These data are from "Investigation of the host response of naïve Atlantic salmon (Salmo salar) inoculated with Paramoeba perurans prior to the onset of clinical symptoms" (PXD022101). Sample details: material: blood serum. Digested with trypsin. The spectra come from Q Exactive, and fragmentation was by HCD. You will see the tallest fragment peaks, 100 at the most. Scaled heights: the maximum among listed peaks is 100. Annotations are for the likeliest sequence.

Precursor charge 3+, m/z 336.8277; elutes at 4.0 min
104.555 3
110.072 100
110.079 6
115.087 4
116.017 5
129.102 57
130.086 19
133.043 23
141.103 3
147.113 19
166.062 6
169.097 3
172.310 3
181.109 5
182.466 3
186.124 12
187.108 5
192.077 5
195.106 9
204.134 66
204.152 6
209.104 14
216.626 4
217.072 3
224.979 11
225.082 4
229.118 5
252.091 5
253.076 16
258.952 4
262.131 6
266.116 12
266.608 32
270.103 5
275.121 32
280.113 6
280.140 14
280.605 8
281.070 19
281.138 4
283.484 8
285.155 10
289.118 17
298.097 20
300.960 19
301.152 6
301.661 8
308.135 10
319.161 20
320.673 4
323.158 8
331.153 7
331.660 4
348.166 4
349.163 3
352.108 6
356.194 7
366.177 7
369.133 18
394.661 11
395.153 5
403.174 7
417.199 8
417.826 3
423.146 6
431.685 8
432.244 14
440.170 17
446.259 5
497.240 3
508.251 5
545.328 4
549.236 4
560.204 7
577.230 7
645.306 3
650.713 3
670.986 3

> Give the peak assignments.
110.072 imm H; 129.102 y1-H2O; 130.086 y1-NH3; 133.043 a1; 147.113 y1; 181.109 int. HA-CO; 186.124 y2-H2O; 187.108 y2-NH3; 204.134 y2; 209.104 int. HA; 216.626 y4²⁺; 229.118 int. LN(+0.98); 270.103 a2; 280.113 b5-H2O²⁺; 280.140 int. HAA; 283.484 y8³⁺; 285.155 y5²⁺; 289.118 b5²⁺; 298.097 b2; 301.152 y3-H2O; 319.161 y3; 320.673 y6²⁺; 331.153 prec-NH3³⁺; 356.194 y7²⁺; 366.177 int. HLN(+0.98); 369.133 b3; 394.661 b7-NH3²⁺; 403.174 b7²⁺; 417.199 int. HAAH; 431.685 b8²⁺; 432.244 y4; 440.170 b4; 549.236 a5; 577.230 b5

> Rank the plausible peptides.
C(+57.02)HAAHLN(+0.98)GK
Estimated confidence: 99%
Next best: none found